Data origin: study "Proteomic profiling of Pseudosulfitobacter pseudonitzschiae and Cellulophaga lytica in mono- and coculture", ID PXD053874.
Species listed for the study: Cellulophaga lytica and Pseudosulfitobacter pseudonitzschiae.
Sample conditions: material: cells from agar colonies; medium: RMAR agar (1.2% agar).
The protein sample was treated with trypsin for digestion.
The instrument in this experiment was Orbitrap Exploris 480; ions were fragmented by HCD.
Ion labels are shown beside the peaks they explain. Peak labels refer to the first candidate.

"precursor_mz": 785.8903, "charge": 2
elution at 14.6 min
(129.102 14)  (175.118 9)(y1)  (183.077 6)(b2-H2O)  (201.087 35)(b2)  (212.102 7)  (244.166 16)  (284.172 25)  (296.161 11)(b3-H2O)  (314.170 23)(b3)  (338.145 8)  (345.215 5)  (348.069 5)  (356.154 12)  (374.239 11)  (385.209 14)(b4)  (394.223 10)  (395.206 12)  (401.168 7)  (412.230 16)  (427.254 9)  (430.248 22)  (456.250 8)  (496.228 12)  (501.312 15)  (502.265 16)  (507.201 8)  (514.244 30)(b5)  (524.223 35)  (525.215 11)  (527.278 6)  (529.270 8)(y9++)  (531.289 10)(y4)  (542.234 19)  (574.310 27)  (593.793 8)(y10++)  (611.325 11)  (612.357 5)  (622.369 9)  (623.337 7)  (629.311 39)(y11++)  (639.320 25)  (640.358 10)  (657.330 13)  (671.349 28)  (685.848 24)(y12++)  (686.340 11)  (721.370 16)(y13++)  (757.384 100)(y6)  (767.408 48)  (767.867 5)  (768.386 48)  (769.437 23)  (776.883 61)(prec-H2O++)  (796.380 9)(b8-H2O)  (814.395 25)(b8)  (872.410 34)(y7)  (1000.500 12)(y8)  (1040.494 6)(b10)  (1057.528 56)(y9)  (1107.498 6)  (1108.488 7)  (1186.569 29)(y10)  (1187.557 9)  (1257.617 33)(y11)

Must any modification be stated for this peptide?
No, none to report.

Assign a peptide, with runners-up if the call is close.
EAIAEGKDPELNER (confident, 99%)

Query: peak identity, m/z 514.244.
m/z 514.244 is due to b5, that is, the first 5 residues (EAIAE), charge 1+.